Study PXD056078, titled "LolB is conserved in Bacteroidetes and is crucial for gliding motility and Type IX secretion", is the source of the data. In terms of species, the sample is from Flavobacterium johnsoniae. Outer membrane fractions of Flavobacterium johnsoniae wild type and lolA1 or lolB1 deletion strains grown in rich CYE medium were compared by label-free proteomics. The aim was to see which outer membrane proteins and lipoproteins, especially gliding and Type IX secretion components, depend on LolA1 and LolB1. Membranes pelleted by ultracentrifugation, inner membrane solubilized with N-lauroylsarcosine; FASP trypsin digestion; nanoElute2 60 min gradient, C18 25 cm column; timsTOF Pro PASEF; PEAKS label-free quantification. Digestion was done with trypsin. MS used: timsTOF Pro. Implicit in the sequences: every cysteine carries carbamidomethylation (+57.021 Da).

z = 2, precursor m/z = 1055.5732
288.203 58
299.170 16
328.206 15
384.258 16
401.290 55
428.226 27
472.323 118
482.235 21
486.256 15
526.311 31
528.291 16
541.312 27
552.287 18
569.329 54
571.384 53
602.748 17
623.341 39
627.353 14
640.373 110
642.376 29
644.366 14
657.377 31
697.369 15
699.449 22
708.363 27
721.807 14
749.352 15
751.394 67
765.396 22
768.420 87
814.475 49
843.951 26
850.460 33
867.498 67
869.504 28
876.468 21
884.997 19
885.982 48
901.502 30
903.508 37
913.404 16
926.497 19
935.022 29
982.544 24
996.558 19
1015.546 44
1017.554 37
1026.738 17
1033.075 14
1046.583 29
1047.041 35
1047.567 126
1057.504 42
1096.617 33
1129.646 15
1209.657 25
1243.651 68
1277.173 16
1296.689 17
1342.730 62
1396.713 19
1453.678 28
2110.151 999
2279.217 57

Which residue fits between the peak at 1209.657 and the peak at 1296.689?
With a residue mass of 87.032, serine (S) matches the gap of 87.032.

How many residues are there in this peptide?
19 residues long.

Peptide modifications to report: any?
No, none to report.

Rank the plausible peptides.
LEVLNAQVDLNSDQVALLR
Chance of being right: 99%

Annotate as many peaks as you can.
288.203 y2, 299.170 LNA internal, 384.258 y3-NH3, 401.290 y3, 472.323 y4, 569.329 b5, 571.384 y5, 623.341 b6-NH3, 640.373 b6, 699.449 y6, 751.394 b7-NH3, 768.420 b7, 814.475 y7, 850.460 b8-NH3, 867.498 b8, 876.468 y16-NH3 2+, 884.997 y16 2+, 901.502 y8, 1015.546 y9, 1046.583 precursor-H2O 2+, 1209.657 b11, 1243.651 y11, 1296.689 b12, 1342.730 y12, 2110.151 precursor